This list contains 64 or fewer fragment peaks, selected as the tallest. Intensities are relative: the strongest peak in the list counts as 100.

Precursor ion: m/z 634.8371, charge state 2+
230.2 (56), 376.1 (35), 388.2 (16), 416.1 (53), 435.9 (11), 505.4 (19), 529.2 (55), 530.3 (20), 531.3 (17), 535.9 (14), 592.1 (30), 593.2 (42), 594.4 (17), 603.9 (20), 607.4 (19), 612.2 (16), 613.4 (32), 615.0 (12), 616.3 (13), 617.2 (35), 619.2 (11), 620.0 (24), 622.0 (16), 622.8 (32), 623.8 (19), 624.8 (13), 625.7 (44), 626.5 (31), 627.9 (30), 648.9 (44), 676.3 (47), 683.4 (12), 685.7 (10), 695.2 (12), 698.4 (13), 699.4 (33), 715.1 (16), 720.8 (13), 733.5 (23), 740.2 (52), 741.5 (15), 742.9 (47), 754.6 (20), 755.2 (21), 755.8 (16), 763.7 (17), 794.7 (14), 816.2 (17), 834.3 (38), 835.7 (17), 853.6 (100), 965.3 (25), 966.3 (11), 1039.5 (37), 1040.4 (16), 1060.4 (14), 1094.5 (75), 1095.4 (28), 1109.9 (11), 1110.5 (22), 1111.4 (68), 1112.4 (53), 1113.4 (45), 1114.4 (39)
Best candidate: [TMT6plex]-WLFGTMER (prob. 0.99)
PTMs: a TMT 6/10/11-plex tag on the N-terminus
Calculated mass: 1267.6586 Da
Precursor error: +0.8 ppm
Bonds covered: 6 of 7
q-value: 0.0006
Measured neutral mass: 1267.660 Da
Peak identities:
230.2 56 none
376.1 35 none
388.2 16 a1
416.1 53 b1
435.9 11 none
505.4 19 none
529.2 55 b2
530.3 20 b2 isotope
531.3 17 none
535.9 14 none
592.1 30 none
593.2 42 y5
594.4 17 none
603.9 20 none
607.4 19 none
612.2 16 none
613.4 32 none
615.0 12 none
616.3 13 none
617.2 35 none
619.2 11 none
620.0 24 none
622.0 16 none
622.8 32 none
623.8 19 none
624.8 13 none
625.7 44 prec-H2O++
626.5 31 none
627.9 30 none
648.9 44 none
676.3 47 b3
683.4 12 none
685.7 10 none
695.2 12 none
698.4 13 none
699.4 33 none
715.1 16 none
720.8 13 none
733.5 23 none
740.2 52 y6
741.5 15 none
742.9 47 none
754.6 20 none
755.2 21 none
755.8 16 none
763.7 17 none
794.7 14 none
816.2 17 none
834.3 38 b5
835.7 17 none
853.6 100 none
965.3 25 b6
966.3 11 b6 isotope
1039.5 37 none
1040.4 16 none
1060.4 14 none
1094.5 75 b7
1095.4 28 b7 isotope
1109.9 11 none
1110.5 22 none
1111.4 68 none
1112.4 53 none
1113.4 45 none
1114.4 39 none

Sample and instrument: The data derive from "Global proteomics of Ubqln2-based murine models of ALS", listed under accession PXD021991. Species listed for the study: Homo sapiens and Mus musculus. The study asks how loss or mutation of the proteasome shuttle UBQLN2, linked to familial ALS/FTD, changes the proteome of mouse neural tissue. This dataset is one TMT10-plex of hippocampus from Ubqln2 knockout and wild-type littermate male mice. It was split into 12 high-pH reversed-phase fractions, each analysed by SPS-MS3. Digestion of the proteins employed trypsin. Spectra were acquired by CID fragmentation. Fragment m/z values are accurate only to about 0.5.